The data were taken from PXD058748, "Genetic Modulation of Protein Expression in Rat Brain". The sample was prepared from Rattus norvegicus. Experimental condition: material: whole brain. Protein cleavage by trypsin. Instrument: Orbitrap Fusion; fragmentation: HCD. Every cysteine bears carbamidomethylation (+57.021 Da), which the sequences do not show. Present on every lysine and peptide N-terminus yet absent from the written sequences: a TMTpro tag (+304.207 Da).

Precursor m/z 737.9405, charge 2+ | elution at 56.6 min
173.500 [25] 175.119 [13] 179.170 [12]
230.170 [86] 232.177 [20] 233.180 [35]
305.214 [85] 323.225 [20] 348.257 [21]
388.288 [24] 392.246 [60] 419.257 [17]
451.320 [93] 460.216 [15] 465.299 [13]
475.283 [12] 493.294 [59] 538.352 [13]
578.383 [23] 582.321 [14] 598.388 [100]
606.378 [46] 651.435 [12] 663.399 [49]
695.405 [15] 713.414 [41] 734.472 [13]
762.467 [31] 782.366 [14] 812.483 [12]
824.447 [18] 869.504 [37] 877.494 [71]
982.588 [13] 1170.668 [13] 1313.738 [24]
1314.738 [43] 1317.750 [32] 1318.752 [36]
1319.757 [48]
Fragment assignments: 451.320: y1 +K, 538.352: y2 +S, 651.435: y3 +L, 419.257: b1 +N, 582.321: b2 +Y, 695.405: b3 +L, 824.447: b4 +E, 762.467: y4-H2O, 305.214: whole tag
Peptide: NYLELSK 0.98
Modifications: only the fixed ones
Precursor error: -1.6 ppm
Matched intensity: 22%
Cleavages seen: 6 of 6
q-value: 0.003
Order not shown by the fragments: none